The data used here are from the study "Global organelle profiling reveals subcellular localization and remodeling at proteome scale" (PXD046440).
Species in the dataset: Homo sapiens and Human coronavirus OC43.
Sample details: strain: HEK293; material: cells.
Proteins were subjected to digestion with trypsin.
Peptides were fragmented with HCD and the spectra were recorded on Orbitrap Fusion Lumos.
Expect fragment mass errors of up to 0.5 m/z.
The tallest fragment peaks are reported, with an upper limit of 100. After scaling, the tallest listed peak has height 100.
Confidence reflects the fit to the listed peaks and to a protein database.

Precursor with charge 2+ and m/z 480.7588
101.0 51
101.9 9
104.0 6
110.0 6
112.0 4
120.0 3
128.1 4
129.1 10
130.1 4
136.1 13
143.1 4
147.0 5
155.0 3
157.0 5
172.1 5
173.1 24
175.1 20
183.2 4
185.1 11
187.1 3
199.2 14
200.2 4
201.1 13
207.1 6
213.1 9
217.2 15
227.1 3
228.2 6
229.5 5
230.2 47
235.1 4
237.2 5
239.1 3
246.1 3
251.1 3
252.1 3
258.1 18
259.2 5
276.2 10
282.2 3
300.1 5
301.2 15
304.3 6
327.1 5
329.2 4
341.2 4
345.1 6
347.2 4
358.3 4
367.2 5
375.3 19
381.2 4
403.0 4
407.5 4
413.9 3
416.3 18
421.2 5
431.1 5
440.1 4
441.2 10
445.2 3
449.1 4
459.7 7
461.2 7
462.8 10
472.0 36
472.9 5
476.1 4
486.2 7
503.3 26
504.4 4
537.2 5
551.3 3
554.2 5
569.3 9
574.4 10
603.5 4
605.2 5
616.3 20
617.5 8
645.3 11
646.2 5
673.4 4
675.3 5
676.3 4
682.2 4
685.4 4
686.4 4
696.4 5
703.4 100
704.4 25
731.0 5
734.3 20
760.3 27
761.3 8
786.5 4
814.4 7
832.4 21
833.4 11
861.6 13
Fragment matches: 101.0 is a1; 129.1 is b1; 175.1 is y1; 230.2 is a2; 258.1 is b2; 276.2 is y2; 327.1 is b3-H2O; 345.1 is b3; 375.3 is y3; 472.0 is parent-H2O++; 503.3 is y4; 504.4 is y4 13C; 569.3 is b5-NH3; 616.3 is y5; 617.5 is y5 13C; 703.4 is y6; 704.4 is y6 13C; 786.5 is b7; 814.4 is y7-H2O; 832.4 is y7; 833.4 is y7 13C
Likeliest peptide: [Carbamidomethyl]-AESLQVTR
Probability: 80%
Not ruled out: other (20%)
Observed mass: 959.503 Da